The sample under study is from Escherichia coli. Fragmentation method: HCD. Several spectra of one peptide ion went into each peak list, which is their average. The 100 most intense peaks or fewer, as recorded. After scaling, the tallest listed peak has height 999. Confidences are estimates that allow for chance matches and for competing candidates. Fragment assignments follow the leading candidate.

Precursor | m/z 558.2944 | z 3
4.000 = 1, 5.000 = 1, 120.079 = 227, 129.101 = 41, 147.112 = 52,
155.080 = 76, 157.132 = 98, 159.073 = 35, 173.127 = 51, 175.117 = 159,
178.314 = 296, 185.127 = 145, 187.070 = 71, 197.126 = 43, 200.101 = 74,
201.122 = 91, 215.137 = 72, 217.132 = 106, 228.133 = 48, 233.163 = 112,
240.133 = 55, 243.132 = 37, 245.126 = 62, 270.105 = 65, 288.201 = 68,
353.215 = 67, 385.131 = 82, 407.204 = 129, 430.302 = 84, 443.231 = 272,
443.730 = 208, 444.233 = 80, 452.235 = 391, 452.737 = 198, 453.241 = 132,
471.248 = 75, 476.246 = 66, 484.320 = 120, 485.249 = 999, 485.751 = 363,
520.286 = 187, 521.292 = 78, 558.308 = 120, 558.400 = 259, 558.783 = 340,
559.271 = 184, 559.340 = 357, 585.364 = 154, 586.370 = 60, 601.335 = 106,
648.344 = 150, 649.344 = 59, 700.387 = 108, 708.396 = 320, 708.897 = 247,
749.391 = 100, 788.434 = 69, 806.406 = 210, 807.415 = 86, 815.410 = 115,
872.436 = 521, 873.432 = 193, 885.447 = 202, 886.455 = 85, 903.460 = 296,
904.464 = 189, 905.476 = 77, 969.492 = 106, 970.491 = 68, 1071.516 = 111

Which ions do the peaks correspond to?
157.132 a2+, 175.117 y1+, 185.127 b2+, 407.204 y3+, 443.231 y8-H2O++, 443.730 y8-H2O++ 13C, 444.233 y8-H2O++ 13C2, 452.235 y8++, 452.737 y8++ 13C, 453.241 y8++ 13C2, 471.248 b5+, 520.286 y4+, 521.292 y4+ 13C, 648.344 y5+, 649.344 y5+ 13C, 749.391 y6+, 806.406 y7+, 807.415 y7+ 13C, 885.447 y8-H2O+, 886.455 y8-H2O+ 13C, 903.460 y8+, 904.464 y8+ 13C, 905.476 y8+ 13C2, 1071.516 y10-H2O+

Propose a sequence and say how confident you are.
IAAQSIGEPGTQLTMR
P(correct): 99%

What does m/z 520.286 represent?
m/z 520.286 is assigned as y4+, that is, the last 4 residues (LTMR), charge 1+.

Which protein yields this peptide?
DNA-directed RNA polymerase subunit beta' (rpoC, P0A8T7), residues 918 to 933.